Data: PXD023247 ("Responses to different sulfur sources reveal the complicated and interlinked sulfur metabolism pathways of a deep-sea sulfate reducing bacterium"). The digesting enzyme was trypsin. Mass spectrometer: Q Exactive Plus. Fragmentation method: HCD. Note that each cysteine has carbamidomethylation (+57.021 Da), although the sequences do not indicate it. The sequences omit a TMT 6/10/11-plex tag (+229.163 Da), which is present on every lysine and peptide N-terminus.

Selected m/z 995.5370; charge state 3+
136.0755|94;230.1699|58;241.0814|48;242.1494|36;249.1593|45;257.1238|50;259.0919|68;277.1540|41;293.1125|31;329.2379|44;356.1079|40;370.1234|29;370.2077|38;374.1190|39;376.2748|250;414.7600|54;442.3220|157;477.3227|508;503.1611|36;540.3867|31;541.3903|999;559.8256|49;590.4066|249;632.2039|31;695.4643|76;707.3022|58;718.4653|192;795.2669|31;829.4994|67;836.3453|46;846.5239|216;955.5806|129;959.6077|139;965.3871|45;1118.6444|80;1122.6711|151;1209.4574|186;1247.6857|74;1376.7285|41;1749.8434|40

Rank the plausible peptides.
VLVPGPYYEEEEDIYIQQITK - 0.99

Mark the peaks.
541.3903 -> b3, 477.3227 -> y2, 376.2748 -> y1, 590.4066 -> y3, 846.5239 -> y5, 718.4653 -> y4, 442.3220 -> b2, 1122.6711 -> y7, 959.6077 -> y6, 955.5806 -> b7, 136.0755 -> imm Y, 1118.6444 -> b8, 695.4643 -> b5, 1247.6857 -> b9, 259.0919 -> int EE, 829.4994 -> y5-NH3, 707.3022 -> int PGPYYE, 230.1699 -> cleaved tag, 414.7600 -> y5-H2O(2+), 257.1238 -> int QQ, 241.0814 -> int EE-H2O, 249.1593 -> int IY-CO, 329.2379 -> b1, 1376.7285 -> b10, 277.1540 -> int IY, 1749.8434 -> b13, 356.1079 -> int EED-H2O, 374.1190 -> int EED, 370.2077 -> int IQQ, 242.1494 -> int IQ, 503.1611 -> int EEED, 293.1125 -> int YE